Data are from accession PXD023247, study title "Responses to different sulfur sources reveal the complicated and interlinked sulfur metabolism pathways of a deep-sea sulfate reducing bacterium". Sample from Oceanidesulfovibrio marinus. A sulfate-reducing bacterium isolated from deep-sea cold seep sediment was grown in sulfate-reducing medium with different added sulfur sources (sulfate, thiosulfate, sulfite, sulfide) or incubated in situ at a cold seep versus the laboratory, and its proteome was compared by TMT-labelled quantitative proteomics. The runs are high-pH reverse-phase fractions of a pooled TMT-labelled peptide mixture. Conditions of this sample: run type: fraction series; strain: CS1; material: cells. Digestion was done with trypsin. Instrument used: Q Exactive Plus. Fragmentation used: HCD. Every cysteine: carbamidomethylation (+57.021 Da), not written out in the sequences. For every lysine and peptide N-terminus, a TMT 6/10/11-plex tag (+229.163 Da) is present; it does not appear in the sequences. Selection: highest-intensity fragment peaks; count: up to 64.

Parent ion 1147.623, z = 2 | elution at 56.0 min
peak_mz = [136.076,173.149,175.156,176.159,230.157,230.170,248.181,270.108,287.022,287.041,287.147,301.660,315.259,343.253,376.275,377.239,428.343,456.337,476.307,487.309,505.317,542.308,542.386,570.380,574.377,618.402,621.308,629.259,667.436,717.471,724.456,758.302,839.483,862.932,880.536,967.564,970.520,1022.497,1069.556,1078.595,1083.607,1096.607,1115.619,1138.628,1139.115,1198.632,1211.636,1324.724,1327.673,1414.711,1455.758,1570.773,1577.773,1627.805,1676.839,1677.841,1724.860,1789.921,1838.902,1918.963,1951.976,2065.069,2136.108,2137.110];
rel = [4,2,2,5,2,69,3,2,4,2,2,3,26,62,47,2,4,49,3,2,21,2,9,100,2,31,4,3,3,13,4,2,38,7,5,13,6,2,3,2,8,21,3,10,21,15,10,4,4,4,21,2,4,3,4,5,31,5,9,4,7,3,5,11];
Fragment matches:
- y1, 376.275
- y2, 505.317
- y3, 618.402
- y4, 717.471
- y5, 880.536
- y6, 967.564
- y7, 1096.607
- y8, 1211.636
- y9, 1324.724
- y10, 1455.758
- y11, 1570.773
- y12, 1627.805
- y13, 1724.860
- y13(2+), 862.932
- y14, 1838.902
- y15, 1951.976
- b1, 343.253
- b2, 456.337
- b3, 570.380
- b4, 667.436
- b5, 724.456
- b6, 839.483
- b7, 970.520
- b8, 1083.607
- b9, 1198.632
- b10, 1327.673
- b11, 1414.711
- b12, 1577.773
- b13, 1676.839
- b14, 1789.921
- b15, 1918.963
- y2-H2O, 487.309
- y7-H2O, 1078.595
- a1, 315.259
- a2, 428.343
- a3, 542.386
- p-NH3(2+), 1139.115
- internal PGD, 270.108
- internal PGDMLD, 629.259
- immonium Y, 136.076
- whole tag, 230.170
- b13 isotope, 1677.841
Matches:
  ILNPGDMLDESYVLEK [0.99]
Mods: only the fixed ones
Chemical formula: C97[13C]8H170N20[15N]2O32S
Monoisotopic mass: 2293.2281 Da
Backbone bonds with an ion: 15 of 15
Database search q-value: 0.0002